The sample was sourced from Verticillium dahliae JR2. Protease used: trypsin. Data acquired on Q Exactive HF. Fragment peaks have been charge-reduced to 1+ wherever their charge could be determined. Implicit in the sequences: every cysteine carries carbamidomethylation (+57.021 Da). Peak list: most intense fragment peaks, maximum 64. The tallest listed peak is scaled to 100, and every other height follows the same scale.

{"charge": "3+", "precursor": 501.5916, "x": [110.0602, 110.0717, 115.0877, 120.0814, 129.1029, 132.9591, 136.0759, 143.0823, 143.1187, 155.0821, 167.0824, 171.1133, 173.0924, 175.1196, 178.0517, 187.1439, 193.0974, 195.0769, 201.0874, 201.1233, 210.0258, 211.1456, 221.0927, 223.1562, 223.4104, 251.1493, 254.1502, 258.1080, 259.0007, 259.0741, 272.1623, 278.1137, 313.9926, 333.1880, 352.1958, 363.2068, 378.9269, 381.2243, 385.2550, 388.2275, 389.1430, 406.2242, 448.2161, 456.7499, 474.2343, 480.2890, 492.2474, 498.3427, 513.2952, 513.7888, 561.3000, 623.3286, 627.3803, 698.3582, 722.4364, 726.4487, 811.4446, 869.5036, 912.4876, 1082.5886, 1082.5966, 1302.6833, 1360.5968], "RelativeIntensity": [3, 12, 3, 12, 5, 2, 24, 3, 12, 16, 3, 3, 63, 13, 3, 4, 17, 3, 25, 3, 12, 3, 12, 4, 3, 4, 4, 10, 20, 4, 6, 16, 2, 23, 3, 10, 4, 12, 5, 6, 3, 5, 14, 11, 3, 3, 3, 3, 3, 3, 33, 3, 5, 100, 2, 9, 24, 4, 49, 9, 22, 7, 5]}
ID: AEGYGITLHLDSAR
Confidence in the match: 0.99
Alternative assignments: n/a
Molecular formula: C65H103N19O22
Theoretical neutral mass: 1501.7525 Da
Precursor error: +0.3 ppm
Explained intensity: 73%
Cleavages seen: 11 of 13
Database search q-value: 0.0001
Measured neutral mass: 1501.753 Da
Order not shown by the fragments: A1-E2, S12-A13
Ion assignments: {"imm(H)": 110.0717, "imm(Y)": 136.0759, "internal GI-CO": 143.1187, "internal GI": 171.1133, "a2": 173.0924, "y1": 175.1196, "internal GY-CO": 193.0974, "b2": 201.0874, "internal GY": 221.0927, "internal LH-CO": 223.1562, "internal LH": 251.1493, "internal GIT-H2O": 254.1502, "b3": 258.1080, "internal GIT": 272.1623, "internal GYG": 278.1137, "y3": 333.1880, "internal TLH": 352.1958, "y7 2+": 406.2242, "y4": 448.2161, "y8 2+": 456.7499, "y9 2+": 513.2952, "y5": 561.3000, "y11 2+": 623.3286, "y6": 698.3582, "y7": 811.4446, "y8": 912.4876, "y10": 1082.5966, "y12": 1302.6833}